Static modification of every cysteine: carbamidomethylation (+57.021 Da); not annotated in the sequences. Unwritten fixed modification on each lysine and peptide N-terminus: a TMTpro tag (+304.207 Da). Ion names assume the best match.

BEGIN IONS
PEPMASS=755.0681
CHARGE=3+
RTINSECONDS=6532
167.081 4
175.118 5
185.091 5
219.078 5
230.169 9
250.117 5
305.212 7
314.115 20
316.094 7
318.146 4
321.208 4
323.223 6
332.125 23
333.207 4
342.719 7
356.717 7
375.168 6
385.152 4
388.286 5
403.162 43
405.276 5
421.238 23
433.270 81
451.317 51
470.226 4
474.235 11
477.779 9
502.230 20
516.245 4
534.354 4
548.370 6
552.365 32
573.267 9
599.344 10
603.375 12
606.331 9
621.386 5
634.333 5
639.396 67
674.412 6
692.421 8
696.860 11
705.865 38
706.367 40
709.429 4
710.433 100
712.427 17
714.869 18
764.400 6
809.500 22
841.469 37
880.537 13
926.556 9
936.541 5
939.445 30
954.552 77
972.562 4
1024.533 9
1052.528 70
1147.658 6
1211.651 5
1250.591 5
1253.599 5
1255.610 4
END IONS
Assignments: 167.081 is internal-PS-H2O | 185.091 is internal-PS | 219.078 is internal-M(+15.99)A | 305.212 is whole tag | 314.115 is internal-PSM(+15.99)-H2O | 318.146 is internal-M(+15.99)AV | 332.125 is internal-PSM(+15.99) | 403.162 is internal-PSM(+15.99)A | 405.276 is a1 | 433.270 is b1 | 451.317 is y1 | 502.230 is internal-PSM(+15.99)AV | 534.354 is y2-H2O | 552.365 is y2 | 573.267 is internal-PSM(+15.99)AVA | 599.344 is b3-H3PO4 | 606.331 is y9++ | 621.386 is y3-H2O | 639.396 is y3 | 692.421 is y4-H2O | 710.433 is y4 | 712.427 is b4-H3PO4 | 809.500 is y5 | 841.469 is b5-H3PO4 | 880.537 is y6 | 939.445 is b5 | 954.552 is b6-H3PO4 | 1024.533 is a6 | 1052.528 is b6 | 1147.658 is y9-CH4SO | 1211.651 is y9
Top hit: QPS(+79.97)IELPSM(+15.99)AVASTK
Probability: 98%
Mods: phosphorylation on S3 and oxidation on M9 | Theoretical neutral mass: 2262.1828 Da | Explained intensity: 73% | Cleavages seen: 9 of 14 | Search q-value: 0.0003 | Observed mass: 2262.182 Da | Order not fixed by the main ion series: P2-E5, P7-M9

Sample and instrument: Conditions of this sample: fraction: 1. Cleaved with trypsin. Fragmentation used: HCD.